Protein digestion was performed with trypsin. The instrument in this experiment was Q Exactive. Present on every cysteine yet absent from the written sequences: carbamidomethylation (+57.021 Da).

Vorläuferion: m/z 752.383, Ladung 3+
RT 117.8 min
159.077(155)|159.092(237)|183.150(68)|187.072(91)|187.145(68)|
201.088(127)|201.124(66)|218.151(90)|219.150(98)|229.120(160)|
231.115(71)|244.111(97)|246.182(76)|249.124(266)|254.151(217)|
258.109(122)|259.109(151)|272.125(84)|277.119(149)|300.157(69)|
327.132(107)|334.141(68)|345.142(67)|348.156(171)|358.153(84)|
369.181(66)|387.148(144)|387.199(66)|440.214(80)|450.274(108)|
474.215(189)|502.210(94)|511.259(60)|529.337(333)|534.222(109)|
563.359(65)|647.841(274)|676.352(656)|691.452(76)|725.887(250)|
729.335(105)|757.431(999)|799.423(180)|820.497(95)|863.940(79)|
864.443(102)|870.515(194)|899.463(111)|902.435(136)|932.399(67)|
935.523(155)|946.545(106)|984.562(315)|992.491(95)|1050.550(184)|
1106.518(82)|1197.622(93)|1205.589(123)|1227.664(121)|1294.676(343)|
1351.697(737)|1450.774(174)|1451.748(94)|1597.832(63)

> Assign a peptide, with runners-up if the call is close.
GTIDAAEFVGPFDDEKLGFVK
Certainty: confident

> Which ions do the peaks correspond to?
159.077 [b2] | 187.072 [DA internal] | 201.088 [AE internal] | 201.124 [ID-28 internal] | 229.120 [ID internal] | 246.182 [y2] | 254.151 [b3-18] | 258.109 [DAA internal] | 272.125 [AAE internal] | 300.157 [IDA internal] | 348.156 [AEF internal] | 369.181 [b4-18] | 440.214 [b5-18] | 450.274 [y4] | 511.259 [b6-18] | 563.359 [y5] | 647.841 [y11^2+] | 676.352 [y12^2+] | 691.452 [y6] | 725.887 [y13^2+] | 799.423 [y14^2+] | 820.497 [y7] | 863.940 [y15^2+] | 864.443 [y15^2+ isotope] | 899.463 [y16^2+] | 935.523 [y8] | 992.491 [y18^2+] | 1050.550 [y9] | 1197.622 [y10] | 1205.589 [b12] | 1294.676 [y11] | 1351.697 [y12] | 1450.774 [y13] | 1597.832 [y14]
Probably mixed in: EFGWNLPMPTIAK (2+), giving 218.151 [y2] | 277.119 [b2] | 334.141 [b3] | 529.337 [y5] | 757.431 [y7] | 870.515 [y8] | 984.562 [y9] | 1227.664 [y11]